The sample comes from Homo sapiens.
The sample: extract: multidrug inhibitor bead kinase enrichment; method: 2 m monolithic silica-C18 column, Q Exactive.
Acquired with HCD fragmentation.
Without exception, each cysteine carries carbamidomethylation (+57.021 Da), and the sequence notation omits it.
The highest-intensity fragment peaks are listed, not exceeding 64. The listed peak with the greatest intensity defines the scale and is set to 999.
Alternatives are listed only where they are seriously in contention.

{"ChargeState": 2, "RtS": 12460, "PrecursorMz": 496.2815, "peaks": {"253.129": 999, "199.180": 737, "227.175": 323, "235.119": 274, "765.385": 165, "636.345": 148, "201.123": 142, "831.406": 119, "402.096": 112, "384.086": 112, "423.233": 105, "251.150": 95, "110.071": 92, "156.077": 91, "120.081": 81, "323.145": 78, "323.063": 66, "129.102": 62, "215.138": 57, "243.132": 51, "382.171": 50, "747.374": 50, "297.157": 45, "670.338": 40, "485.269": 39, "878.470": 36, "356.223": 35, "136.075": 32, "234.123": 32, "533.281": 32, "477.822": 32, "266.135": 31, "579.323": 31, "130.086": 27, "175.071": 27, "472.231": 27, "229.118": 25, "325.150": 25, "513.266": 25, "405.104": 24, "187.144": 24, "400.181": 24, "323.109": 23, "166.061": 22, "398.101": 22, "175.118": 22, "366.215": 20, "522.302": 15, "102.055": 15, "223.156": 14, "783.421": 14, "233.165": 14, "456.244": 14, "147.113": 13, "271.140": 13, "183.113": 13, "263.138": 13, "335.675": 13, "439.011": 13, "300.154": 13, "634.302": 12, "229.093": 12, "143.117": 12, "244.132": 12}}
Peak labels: y_1 (156.077); y_2 (253.129); y_3 (366.215); y_4 (423.233); y_5 (522.302); y_6 (579.323); y_7 (636.345); y_8 (765.385); y_9 (878.470); b_2 (227.175); y_2-18 (235.119); a_2 (199.180); int(LQ(+0.98)-28) (215.138); int(LQ(+0.98)) (243.132); int(GGVG) (271.140); int(LQ(+0.98)G) (300.154); immonium H (110.071)
Best match: ILQ(+0.98)GGVGIPH
Estimated confidence: 99%
Close rivals: none in contention
Molecular formula: C45H74N12O13 | Precursor mass error: -1.4 ppm | Intensity explained: 64% | Bonds covered: 9 of 9